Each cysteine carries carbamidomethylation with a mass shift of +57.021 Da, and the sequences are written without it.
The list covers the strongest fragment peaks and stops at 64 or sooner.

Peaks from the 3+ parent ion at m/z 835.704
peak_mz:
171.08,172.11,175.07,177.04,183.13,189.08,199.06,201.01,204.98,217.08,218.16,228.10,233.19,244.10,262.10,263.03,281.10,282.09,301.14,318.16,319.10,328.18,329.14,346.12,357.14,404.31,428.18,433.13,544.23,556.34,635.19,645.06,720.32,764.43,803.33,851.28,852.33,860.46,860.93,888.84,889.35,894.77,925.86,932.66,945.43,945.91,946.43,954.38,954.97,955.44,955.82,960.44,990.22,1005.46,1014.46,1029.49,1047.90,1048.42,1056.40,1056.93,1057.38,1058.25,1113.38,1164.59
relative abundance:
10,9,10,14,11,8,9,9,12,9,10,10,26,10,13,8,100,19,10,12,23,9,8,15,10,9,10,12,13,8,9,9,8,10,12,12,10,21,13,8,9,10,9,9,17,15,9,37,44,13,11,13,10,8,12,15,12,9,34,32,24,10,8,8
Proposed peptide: KVEAKKEESEESDDDMGFGLFD, 99%
Mods: none
Calculated monoisotopic mass: 2504.0901 Da
Share of listed intensity explained: 31%
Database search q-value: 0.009
Source protein: Large ribosomal subunit protein P1 (RPLP1, P05386)
Location: 93-114
Species: Homo sapiens
Order not shown by the fragments: K1-V2, K6-S9, E10-D14, F18-G19, F21-D22
Ion assignments: y2 +FD 281.10; b2 +KV 228.10; b3 +E 357.14; b4 +A 428.18; b5 +K 556.34; b9 1029.49; b14++ 803.33; b15++ +D 860.46; b16++ +M 925.86; b17++ +G 954.38; b19++ +FG 1056.40; y4-H2O 433.13; y10-H2O or b20++ 1113.38

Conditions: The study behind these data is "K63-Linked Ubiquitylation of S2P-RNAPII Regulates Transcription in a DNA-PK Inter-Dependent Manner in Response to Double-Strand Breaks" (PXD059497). Material from Homo sapiens was analysed. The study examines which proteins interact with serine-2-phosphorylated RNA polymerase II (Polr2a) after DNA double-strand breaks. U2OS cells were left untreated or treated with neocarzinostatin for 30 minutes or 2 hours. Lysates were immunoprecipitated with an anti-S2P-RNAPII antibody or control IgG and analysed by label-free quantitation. Experimental condition: strain: U2OS; material: cell lysate immunoprecipitate; treatment: neocarzinostatin; time: 2 h; antibody: S2P-RNAPII; extract: immunoprecipitation, on-bead digestion. The digesting enzyme was trypsin. Fragmentation by HCD; spectra measured on Orbitrap Fusion Lumos. Low-resolution MS/MS; allow 0.5 m/z on fragment masses.